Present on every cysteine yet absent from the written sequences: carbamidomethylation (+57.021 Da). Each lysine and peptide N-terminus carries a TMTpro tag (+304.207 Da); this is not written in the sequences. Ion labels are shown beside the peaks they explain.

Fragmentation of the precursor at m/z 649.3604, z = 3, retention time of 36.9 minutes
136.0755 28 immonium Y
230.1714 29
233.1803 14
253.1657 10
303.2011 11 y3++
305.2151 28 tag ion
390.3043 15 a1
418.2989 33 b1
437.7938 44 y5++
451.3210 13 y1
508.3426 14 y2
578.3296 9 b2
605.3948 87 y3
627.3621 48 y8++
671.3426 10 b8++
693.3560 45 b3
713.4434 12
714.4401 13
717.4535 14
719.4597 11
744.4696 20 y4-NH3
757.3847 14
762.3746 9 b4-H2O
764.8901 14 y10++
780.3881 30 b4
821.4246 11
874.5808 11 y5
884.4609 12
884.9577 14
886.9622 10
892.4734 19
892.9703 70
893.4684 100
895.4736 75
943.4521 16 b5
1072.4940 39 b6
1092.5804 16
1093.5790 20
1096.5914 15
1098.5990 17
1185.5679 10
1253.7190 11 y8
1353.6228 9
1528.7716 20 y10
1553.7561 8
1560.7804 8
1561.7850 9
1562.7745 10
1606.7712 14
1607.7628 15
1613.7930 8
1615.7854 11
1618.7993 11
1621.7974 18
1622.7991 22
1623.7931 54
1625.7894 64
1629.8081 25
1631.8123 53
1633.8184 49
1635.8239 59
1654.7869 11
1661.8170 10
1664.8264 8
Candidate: LCDSYEIRPGK - 0.99
Mods: only the fixed ones | Chemical formula: C73[13C]14H142N18[15N]4O25S | Calculated monoisotopic mass: 1945.0588 Da | Precursor mass error: +0.3 ppm | Explained intensity: 36% | Protein's organism: Homo sapiens | Order taken from the database: I7-R8

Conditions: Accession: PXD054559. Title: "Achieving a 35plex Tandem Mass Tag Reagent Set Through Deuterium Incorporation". Species of origin: Homo sapiens. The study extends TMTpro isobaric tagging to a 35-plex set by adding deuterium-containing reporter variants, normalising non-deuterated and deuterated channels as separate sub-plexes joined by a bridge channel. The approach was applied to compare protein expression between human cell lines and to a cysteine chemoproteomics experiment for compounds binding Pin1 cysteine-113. Peptides were produced with trypsin as the protease. Spectra were acquired by HCD fragmentation.